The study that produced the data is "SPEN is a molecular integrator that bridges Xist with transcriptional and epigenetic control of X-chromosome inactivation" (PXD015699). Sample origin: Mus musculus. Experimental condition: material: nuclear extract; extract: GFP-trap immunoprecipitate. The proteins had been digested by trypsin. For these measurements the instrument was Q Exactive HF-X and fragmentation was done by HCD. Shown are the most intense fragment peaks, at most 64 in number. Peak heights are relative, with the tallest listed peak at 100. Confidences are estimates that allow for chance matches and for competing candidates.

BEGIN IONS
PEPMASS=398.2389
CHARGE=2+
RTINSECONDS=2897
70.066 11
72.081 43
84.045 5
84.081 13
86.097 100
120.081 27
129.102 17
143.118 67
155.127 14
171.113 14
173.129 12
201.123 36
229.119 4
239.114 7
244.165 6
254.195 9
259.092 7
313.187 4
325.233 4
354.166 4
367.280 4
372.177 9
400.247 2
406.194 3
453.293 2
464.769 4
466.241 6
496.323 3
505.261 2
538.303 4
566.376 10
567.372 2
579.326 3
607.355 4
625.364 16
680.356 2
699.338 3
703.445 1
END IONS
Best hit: GLEELVK(+8.01) (99%)
PTMs: a heavy SILAC label on K7
Theoretical neutral mass: 794.4629 Da
Mass error: +0.4 ppm
Intensity explained: 63%
Backbone bonds with an ion: 5 of 6
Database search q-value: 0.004
Protein match: Filamin-B (Flnb, Q80X90)
Residues: 496-502
Ions assigned:
155.127	y(1)
254.195	y(2)
367.280	y(3)
496.323	y(4)
625.364	y(5)
313.187	y(5) 2+
171.113	b(2)
607.355	y(5)-H2O
143.118	a(2)
259.092	internal EE
354.166	internal LEE-H2O
372.177	internal LEE
72.081	immonium V
84.045	immonium E-H2O
86.097	immonium L/I